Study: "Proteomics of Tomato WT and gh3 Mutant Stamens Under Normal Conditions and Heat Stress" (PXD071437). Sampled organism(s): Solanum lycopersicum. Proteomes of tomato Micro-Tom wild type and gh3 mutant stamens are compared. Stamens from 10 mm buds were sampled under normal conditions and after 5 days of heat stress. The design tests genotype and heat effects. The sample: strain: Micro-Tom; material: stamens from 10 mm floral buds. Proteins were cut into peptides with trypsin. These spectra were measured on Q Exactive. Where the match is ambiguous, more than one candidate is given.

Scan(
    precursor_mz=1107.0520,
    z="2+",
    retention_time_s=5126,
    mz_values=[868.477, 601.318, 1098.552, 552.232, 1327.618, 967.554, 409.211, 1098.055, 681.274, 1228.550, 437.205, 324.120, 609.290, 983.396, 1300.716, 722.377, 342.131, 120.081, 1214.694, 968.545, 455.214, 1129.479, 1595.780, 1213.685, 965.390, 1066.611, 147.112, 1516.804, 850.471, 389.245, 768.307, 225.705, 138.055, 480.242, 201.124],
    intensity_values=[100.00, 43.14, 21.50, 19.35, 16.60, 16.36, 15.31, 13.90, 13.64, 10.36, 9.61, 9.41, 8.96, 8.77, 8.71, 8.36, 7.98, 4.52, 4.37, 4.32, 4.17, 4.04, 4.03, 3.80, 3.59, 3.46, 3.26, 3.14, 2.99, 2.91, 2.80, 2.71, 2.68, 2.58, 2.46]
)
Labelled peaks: 147.112: y1; 389.245: y3; 601.318: y5; 868.477: y8; 967.554: y9; 1066.611: y10; 1213.685: y11; 1300.716: y12; 850.471: y8-H2O; 324.120: b3-NH3; 437.205: b4-NH3; 552.232: b5-NH3; 681.274: b6-NH3; 768.307: b7-NH3; 983.396: b9-NH3; 1129.479: b10-H2O; 1228.550: b11-H2O; 1327.618: b12-H2O; 1595.780: b15-NH3; 1098.055: prec-H2O++; 1098.552: prec-NH3++; 342.131: internal-PDE; 455.214: internal-LPDE; 480.242: internal-PGLPD; 609.290: internal-PGLPDE; 120.081: Imm-F; 1214.694: y11 13C
Best hit: QPDLDESQSFVVPGLPDEIK (prob. 90%)
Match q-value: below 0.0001
Protein: Glycosyltransferase (GAME1, A0A3Q7H9C9)
Position in protein: 164-183
Measured neutral mass: 2212.089 Da